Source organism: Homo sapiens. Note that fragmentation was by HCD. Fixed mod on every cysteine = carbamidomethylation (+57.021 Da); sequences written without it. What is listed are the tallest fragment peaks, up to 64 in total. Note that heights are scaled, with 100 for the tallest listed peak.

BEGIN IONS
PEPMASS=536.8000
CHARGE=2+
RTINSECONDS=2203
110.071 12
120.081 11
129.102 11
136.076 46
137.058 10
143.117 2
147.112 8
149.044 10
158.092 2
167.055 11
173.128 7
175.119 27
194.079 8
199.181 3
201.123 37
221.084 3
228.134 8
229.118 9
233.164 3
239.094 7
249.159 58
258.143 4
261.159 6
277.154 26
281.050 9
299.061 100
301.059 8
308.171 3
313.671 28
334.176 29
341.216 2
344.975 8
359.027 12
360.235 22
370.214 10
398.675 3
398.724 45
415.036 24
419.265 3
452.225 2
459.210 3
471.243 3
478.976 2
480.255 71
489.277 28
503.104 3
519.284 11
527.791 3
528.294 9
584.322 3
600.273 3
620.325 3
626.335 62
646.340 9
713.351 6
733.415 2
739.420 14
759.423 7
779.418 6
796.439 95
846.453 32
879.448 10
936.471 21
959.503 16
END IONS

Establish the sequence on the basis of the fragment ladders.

The precursor ion at m/z 536.8000 carries charge 2+, so its neutral mass is 1071.585 Da.

y series, read from the C-terminus, beginning at water plus a proton (19.018):
y1 175.119: +156.101 = R
y3 360.235: +185.116 = maybe G + K; order not shown
y4 489.277: +129.042 = E
y5 626.335: +137.058 = H
y6 739.420: +113.085 = L/I
y7 796.439: +57.019 = G
y8 959.503: +163.064 = Y
From the final y ion to the whole peptide (MH+): 113.09 = L/I

With a proton (1.007) as the starting point, the b ladder from the N-terminus reads:
b2 277.154: +276.147 = maybe L/I + Y; order not shown
b3 334.176: +57.022 = G
b5 584.322: +250.146 = maybe H + L/I; order not shown

Partial sequence: LYGLHE[gap 185.116]R. Read L as L or I.

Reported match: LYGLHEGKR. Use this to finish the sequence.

185.116 Da is GK, whose residues add up to 185.116.
Total: 1071.583 Da calculated, 1071.585 Da from the precursor.

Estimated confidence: 99%
Interpreted peaks:
110.071 immonium H
136.076 immonium Y
158.092 y1-NH3
175.119 y1
249.159 a2
277.154 b2
308.171 internal GLH
313.671 y5^2+
334.176 b3
360.235 y3
370.214 y6^2+
398.724 y7^2+
452.225 internal HEGK
480.255 y8^2+
489.277 y4
527.791 parent-H2O^2+
584.322 b5
626.335 y5
739.420 y6
779.418 y7-NH3
796.439 y7
959.503 y8